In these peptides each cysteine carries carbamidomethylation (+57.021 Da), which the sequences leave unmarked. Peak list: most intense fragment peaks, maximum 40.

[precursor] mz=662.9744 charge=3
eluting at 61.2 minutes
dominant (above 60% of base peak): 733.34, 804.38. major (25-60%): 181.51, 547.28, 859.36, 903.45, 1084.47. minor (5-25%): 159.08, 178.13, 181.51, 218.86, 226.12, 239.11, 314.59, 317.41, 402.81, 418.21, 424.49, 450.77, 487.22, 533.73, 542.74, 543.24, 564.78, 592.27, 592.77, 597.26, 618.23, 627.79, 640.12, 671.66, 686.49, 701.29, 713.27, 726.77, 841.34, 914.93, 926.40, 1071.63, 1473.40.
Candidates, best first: {"GTAETHFDPQVAADWWR": 0.90}
Modifications: none
Theoretical neutral mass: 1985.9020 Da
Cleavages seen: 7 of 16
Protein: 1,3-beta-glucan synthase (CHLRE_13g574900v5, A0A2K3CZX6)
Residues: 583-599
Taxon: Chlamydomonas reinhardtii
Residues the ladder does not order: G1-T2, A3-H6, F7-D8, P9-Q10, A13-D14, W15-R17
Assignments:
| m/z | ion |
|---|---|
| 804.38 | y6 |
| 733.34 | y5 |
| 859.36 | b8 |
| 547.28 | y3 |
| 903.45 | y7 |
| 1084.47 | b10 |
| 226.12 | internal PQ |
| 564.78 | y9²⁺ |
| 543.24 | b10²⁺ iso1 |
| 592.77 | b11²⁺ iso1 |
| 592.27 | b11²⁺ |
| 542.74 | b10²⁺ |
| 533.73 | b10-H2O²⁺ |
| 627.79 | b12²⁺ |
| 841.34 | b8-H2O |
| 597.26 | b6 |
| 914.93 | y15²⁺ |
| 239.11 | internal TH |
| 159.08 | b2 |

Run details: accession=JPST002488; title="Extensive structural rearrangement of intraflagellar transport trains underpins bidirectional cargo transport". Species: Chlamydomonas reinhardtii. The sample: strain: CC-4422 (dhc1b-3, mt+); genotype: dhc1b-3 temperature-sensitive dynein-2 heavy chain mutant; material: cilia; treatment: 34 °C for 10 hours, in situ DSSO cross-linking; medium: Tris-acetate-phosphate (TAP); extract: DSSO cross-linked peptides, size exclusion chromatography fraction; fraction: SEC B12. Proteolysis was carried out with trypsin. The mass spectrometer was Orbitrap Eclipse.